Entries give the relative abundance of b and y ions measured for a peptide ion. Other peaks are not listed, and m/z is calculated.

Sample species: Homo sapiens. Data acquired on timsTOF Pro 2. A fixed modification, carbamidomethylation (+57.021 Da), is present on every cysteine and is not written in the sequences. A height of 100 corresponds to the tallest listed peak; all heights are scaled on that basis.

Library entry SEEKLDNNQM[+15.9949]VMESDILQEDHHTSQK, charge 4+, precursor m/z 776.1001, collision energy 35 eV
362.2034=58 [y3]
555.2521=16 [y9++]
587.3035=28 [b5]
600.3100=71 [y5]
603.2588=100 [b10++]
702.3304=40 [b6]
769.3657=6 [y13++]
816.3734=37 [b7]
833.8870=46 [y14++]
899.4072=50 [y15++]
948.9415=88 [y16++]
1109.4971=33 [y9]
1335.6652=24 [y11]

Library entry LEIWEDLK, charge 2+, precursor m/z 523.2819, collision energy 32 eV
260.1969=44 [y2]
504.2664=28 [y4]
690.3457=100 [y5]
786.3668=23 [b6]
803.4298=21 [y6]
932.4724=43 [y7]

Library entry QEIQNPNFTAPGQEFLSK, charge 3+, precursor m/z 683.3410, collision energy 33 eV
453.2400=72 [y8++]
494.2973=34 [y4]
499.2511=30 [b4]
613.2940=100 [b5]
623.3399=37 [y5]
718.3644=69 [y13++]
808.4199=15 [y7]
824.3897=46 [b7]
905.4727=67 [y8]
976.5098=48 [y9]
1077.5575=15 [y10]

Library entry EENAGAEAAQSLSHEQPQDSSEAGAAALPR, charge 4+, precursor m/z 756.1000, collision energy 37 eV
259.0925=36 [b2]
272.1717=57 [y2]
299.6872=51 [y6++]
363.7165=71 [y8++]
385.2558=93 [y3]
444.1725=41 [b4]
456.2929=29 [y4]
515.2698=3 [y11++]
527.3300=84 [y5]
572.2311=35 [b6]
598.3671=15 [y6]
655.3886=60 [y7]
685.3389=24 [y14++]
701.2737=35 [b7]
726.4257=100 [y8]
772.3108=16 [b8]
826.8610=47 [b16++]
843.3479=24 [b9]
855.4683=39 [y9]
942.5003=29 [y10]
982.4771=26 [y19++]
1029.5323=46 [y11]
1040.4462=27 [b20++]
1083.9622=31 [b21++]
1144.5593=27 [y12]
1212.5127=45 [b24++]

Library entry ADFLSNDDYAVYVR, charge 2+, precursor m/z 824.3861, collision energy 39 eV
334.1397=71 [b3]
437.2507=100 [y3]
534.2559=49 [b5]
607.3562=19 [y5]
1000.4734=15 [y8]
1201.5483=61 [y10]